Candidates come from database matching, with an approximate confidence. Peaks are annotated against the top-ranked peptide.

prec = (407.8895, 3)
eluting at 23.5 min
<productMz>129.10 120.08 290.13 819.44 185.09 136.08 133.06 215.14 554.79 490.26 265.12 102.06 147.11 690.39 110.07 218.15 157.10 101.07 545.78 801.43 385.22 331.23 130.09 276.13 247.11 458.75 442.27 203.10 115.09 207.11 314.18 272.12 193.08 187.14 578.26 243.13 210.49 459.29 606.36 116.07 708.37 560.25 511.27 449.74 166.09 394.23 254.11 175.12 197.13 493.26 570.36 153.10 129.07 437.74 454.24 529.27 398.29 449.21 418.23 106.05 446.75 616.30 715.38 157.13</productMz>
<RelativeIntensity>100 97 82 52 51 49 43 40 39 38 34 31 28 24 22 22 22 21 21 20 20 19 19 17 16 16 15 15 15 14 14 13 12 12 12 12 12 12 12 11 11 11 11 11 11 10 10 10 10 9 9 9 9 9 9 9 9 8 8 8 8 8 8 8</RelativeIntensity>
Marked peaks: 147.11: y1+ +K, 218.15: y2+ +A, 331.23: y3+ +L, 459.29: y4+ +Q, 606.36: y5+ +F, 314.18: b4+, 385.22: b5+ +A, 529.27: b7+ +SG, 616.30: b8+ +S, 129.10: y1-H2O+, 130.09: y1-NH3+, 442.27: y4-NH3+, 819.44: y8-H2O+, 454.24: b6-H2O+, 511.27: b7-H2O+, 101.07: immonium Q, 120.08: immonium F
Call: KGAGASGSFQLAK
Assignment confidence: fairly high
Modifications: none
Molecular formula: C53H88N16O17
Monoisotopic mass: 1220.6513 Da
Matched intensity: 35%

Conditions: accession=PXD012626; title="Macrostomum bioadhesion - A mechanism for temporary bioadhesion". Sample from Macrostomum lignano. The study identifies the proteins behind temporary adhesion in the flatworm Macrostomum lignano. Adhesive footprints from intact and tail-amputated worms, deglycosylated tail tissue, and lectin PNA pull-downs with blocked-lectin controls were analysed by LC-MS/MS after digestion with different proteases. Sample conditions: strain: DV1; material: tail tissue; extract: deglycosylated. Proteolytic enzyme: Lys-N. Measured on Q Exactive (HCD).